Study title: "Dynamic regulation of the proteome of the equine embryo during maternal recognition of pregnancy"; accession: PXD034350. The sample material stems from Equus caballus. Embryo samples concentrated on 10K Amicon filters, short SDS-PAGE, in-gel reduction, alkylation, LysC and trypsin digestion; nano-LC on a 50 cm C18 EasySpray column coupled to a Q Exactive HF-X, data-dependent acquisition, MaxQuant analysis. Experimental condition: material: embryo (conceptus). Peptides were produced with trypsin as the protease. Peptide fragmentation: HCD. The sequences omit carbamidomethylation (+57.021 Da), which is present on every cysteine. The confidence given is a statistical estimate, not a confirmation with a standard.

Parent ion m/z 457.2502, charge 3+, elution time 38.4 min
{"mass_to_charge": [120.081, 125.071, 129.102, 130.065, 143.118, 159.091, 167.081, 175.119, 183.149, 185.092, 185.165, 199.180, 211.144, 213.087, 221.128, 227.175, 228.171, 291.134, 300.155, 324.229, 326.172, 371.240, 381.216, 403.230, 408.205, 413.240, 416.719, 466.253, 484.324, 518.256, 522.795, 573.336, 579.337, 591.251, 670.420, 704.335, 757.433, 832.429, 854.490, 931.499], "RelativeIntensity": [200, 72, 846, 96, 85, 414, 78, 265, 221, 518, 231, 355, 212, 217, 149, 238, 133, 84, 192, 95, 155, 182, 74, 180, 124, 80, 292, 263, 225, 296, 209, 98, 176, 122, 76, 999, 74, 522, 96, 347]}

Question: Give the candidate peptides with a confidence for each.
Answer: DPLIVKWDRDL (0.90)

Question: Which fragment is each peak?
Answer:
* 704.335 = y5
* 832.429 = y6
* 185.092 = a2
* 159.091 = Imm-W
* 199.180 = int LI-CO
* 931.499 = y7
* 518.256 = y4
* 416.719 = y6^2+
* 466.253 = y7^2+
* 227.175 = int LI
* 183.149 = int PL-CO
* 213.087 = b2
* 211.144 = int PL
* 522.795 = y8^2+
* 403.230 = y3
* 579.337 = y9^2+
* 326.172 = b3
* 228.171 = int VK
* 408.205 = y6-NH3^2+
* 324.229 = int PLI

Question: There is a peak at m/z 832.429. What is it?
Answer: The signal at m/z 832.429 is annotated y6: the last 6 residues (KWDRDL), charge 1+.

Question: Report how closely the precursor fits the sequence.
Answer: Error in ppm: -8.3 (calculated m/z 457.2540).

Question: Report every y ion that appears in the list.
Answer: y3, y4, y5, y6, y7, y8 and y9.

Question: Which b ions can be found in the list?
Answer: b2 and b3.